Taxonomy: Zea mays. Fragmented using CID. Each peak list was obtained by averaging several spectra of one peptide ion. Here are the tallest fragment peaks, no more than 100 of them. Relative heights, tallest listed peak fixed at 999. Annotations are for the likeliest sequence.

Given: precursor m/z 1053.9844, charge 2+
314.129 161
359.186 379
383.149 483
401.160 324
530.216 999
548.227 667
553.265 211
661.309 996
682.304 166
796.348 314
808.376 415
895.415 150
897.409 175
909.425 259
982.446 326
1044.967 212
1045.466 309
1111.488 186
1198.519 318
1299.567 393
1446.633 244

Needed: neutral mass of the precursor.
Using (m/z − 1.00728) × 2, the mass is 2105.954 Da.

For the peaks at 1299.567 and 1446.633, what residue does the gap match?
Observed 147.066, residue mass 147.068, matched to phenylalanine (F).

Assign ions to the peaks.
ion	m/z
b3	314.13
y3	359.19
b4-H2O	383.15
b4	401.16
b5-H2O	530.22
b5	548.23
y5	553.27
b6	661.31
y6	682.30
y7	796.35
b7	808.38
y8	895.42
y16++	897.41
b8	909.43
y9	982.45
precursor-H2O++	1044.97
precursor-NH3++	1045.47
y10	1111.49
y11	1198.52
y12	1299.57
y13	1446.63

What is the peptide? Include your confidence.
(+42.01)-AAESFLFTSESVNEGHPDK
Assignment confidence: 99%

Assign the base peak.
The peak at m/z 530.216 comes from b5-H2O, that is, the first 5 residues (AAESF), charge 1+ after loss of water.

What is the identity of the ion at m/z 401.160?
m/z 401.160 is b4: the first 4 residues (AAES), charge 1+.

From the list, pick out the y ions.
y3, y5, y6, y7, y8, y9, y10, y11, y12, y13 and y16.